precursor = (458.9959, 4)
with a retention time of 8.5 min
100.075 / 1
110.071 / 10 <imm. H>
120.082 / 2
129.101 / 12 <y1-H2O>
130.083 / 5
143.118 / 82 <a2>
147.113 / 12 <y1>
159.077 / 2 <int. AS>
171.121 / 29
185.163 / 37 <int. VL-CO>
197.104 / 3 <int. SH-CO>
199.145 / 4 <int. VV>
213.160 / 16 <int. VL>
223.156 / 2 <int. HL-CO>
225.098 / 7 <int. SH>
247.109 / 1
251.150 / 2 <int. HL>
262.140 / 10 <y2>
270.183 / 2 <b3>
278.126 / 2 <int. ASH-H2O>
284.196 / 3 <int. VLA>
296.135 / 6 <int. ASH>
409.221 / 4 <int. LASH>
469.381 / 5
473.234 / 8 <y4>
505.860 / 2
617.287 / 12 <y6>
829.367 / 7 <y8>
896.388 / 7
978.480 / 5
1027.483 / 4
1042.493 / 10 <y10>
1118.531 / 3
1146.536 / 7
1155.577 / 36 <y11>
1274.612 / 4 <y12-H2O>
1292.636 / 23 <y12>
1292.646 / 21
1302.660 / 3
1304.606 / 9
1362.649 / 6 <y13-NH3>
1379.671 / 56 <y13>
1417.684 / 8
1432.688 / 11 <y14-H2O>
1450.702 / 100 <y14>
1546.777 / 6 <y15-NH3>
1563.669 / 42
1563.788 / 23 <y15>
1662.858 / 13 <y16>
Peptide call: AVVLASHLGRPN(deam)GSPNDK, high, 95%
PTMs: deamidation on N12
Elemental formula: C78H129N25O26
Matched intensity: 77%
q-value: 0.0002
Observed mass: 1831.954 Da
Order not fixed by the main ion series: A1-V2, G9-R10, P11-N12, G13-S14, P15-N16

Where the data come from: The enzyme used for digestion was trypsin.